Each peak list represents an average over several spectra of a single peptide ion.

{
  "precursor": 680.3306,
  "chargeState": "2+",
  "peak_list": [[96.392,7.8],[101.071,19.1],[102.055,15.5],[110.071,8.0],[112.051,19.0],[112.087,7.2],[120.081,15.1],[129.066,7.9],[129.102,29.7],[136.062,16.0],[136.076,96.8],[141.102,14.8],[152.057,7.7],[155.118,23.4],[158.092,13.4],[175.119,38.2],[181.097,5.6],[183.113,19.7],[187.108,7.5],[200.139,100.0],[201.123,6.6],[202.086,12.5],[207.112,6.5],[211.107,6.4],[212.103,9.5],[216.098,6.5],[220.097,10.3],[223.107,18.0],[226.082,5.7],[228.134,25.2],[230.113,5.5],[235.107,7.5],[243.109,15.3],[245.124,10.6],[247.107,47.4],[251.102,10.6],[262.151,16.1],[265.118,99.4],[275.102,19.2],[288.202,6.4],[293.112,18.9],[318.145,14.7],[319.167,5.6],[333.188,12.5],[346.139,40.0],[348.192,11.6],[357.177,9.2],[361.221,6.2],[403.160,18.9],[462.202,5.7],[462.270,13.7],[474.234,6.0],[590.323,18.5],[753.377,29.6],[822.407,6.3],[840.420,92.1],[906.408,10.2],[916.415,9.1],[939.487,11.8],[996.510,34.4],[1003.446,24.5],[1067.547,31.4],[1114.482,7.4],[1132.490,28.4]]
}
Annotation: 175.119 -> y1 +R | 262.151 -> y2 +S | 361.221 -> y3 +V | 462.270 -> y4 +T | 590.323 -> y5 +Q | 840.420 -> y7 +SY | 939.487 -> y8 +V | 996.510 -> y9 +G | 1067.547 -> y10 +A | 293.112 -> b2 +EY | 158.092 -> y1-NH3 | 245.124 -> y2-NH3 | 822.407 -> y7-H2O | 275.102 -> b2-H2O | 346.139 -> b3-H2O | 403.160 -> b4-H2O | 102.055 -> a1 | 265.118 -> a2 | 129.066 -> AG internal | 183.113 -> TV-H2O internal | 187.108 -> VS internal | 201.123 -> TV internal | 207.112 -> YA-CO internal | 212.103 -> QT-H2O internal | 223.107 -> SY-CO internal | 228.134 -> AGV internal | 230.113 -> QT internal | 235.107 -> YA internal | 251.102 -> SY internal | 101.071 -> imm(Q) | 112.087 -> imm(R-NH3) | 136.076 -> imm(Y)
ID: EYAGVSYQTVSR
Estimated confidence: confident, 99%
Modified residues: none; Molecular formula: C59H90N16O21; Monoisotopic mass: 1358.6466 Da; From protein: Lactose operon repressor (lacI, P03023); Protein positions: 11-22

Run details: The sample derives from Escherichia coli. Fragmented using HCD.